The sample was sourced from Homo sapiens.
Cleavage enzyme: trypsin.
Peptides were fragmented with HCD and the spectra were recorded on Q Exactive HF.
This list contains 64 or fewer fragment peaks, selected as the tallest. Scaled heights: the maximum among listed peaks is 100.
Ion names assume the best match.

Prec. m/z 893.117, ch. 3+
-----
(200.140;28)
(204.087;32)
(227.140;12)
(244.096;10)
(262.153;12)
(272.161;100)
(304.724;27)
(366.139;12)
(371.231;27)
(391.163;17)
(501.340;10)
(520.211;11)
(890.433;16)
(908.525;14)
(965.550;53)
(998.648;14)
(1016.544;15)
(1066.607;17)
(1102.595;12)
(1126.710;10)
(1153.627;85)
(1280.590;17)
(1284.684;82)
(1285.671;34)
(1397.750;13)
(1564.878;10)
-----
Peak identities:
501.340 → y4
908.525 → y9
965.550 → y10
1066.607 → y11
1153.627 → y12
1284.684 → y13
1397.750 → y14
272.161 → b3
371.231 → b4
890.433 → b9
1280.590 → b12
391.163 → int(FDQ)
Assignment: TGLVSDM[Oxidation]GIFDQIMSTGGGGHVQLLK
Probability: 90%
Mods: oxidation on M7
Calculated monoisotopic mass: 2676.3251 Da
Matched intensity: 65%
Backbone bonds with an ion: 10 of 25
Protein's organism: Homo sapiens
Neutral mass: 2676.329 Da
Order not shown by the fragments: T1-L3, S5-I9, F10-Q12, G18-V22, Q23-K26